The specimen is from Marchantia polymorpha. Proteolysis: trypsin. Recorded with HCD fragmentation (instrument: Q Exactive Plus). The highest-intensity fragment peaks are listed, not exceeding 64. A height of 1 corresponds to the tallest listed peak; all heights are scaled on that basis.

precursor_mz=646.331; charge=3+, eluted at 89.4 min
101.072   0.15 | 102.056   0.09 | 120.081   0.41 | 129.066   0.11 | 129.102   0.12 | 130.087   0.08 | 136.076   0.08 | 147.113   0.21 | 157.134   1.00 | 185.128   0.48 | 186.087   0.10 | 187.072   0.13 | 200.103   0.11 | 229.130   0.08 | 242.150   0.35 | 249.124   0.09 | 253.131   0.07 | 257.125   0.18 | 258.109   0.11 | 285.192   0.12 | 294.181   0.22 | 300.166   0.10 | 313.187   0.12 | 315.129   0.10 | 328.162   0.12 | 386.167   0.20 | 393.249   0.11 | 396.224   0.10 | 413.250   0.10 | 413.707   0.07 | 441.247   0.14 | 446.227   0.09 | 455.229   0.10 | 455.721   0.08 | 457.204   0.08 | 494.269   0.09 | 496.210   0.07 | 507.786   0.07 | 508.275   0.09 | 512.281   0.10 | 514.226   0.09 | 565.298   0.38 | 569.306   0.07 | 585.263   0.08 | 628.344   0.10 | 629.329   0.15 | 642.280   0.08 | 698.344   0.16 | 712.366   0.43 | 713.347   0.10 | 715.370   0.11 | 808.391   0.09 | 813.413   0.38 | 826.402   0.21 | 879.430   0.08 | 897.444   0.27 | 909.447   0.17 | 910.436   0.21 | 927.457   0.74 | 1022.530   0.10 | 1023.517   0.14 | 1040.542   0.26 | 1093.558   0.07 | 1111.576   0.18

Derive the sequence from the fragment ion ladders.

The precursor has m/z 646.331 and charge 3+, which gives a neutral mass of 1935.971 Da.

y ions: C-terminus first, starting mass water plus a proton (19.018):
y1 147.113: +128.095 = K
y2 294.181: +147.068 = F
y3 393.249: +99.068 = V
y4 508.275: +115.026 = D
y5 565.298: +57.023 = G
y6 712.366: +147.068 = F
y7 813.413: +101.047 = T
y8 927.457: +114.044 = N
y9 1040.542: +113.085 = L/I
y10 1111.576: +71.034 = A
Remaining mass between the last y ion and MH+: 825.40 = an unassigned stretch

b series, reading in from the N-terminus, initial value a proton (1.007):
b2 185.128: +184.121 = tentatively A + L/I, order unknown
b3 242.150: +57.022 = G
b4 313.187: +71.037 = A
b? 441.247: +128.060 = tentatively Q, or A + G, order unknown
b? 512.281: +71.034 = A
b? 569.306: +57.025 = G
b? 698.344: +129.038 = E
b? 826.402: +128.058 = Q
b? 897.444: +71.042 = A

Result: [gap 184.121]GA[gap 128.060]AGEQALNTFGDVFK, incomplete where a mass is shown. Each L may be isoleucine.

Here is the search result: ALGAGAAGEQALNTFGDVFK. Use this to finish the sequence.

184.121 = AL (calculated 184.121)
128.060 = GA (calculated 128.059)
The peptide's calculated mass is 1935.969 Da.

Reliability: 0.99
Peak annotations:
101.072 → immonium Q
102.056 → immonium E
120.081 → immonium F
129.066 → int. GA
129.102 → y1-H2O
130.087 → y1-NH3
147.113 → y1
157.134 → a2
185.128 → b2
186.087 → int. GAG
187.072 → int. GE
200.103 → int. QA
242.150 → b3
249.124 → int. TF
257.125 → int. GAGA
258.109 → int. EQ
285.192 → a4
294.181 → y2
313.187 → b4
315.129 → int. GEQ
386.167 → int. AGEQ
393.249 → y3
413.250 → a6
441.247 → b6
455.229 → y8-H2O 2+
455.721 → y8-NH3 2+
494.269 → b7-H2O
508.275 → y4
512.281 → b7
565.298 → y5
569.306 → b8
698.344 → b9
712.366 → y6
713.347 → y13 2+
808.391 → b10-H2O
813.413 → y7
826.402 → b10
879.430 → b11-H2O
897.444 → b11
909.447 → y8-H2O
910.436 → y8-NH3
927.457 → y8
1022.530 → y9-H2O
1023.517 → y9-NH3
1040.542 → y9
1093.558 → y10-H2O
1111.576 → y10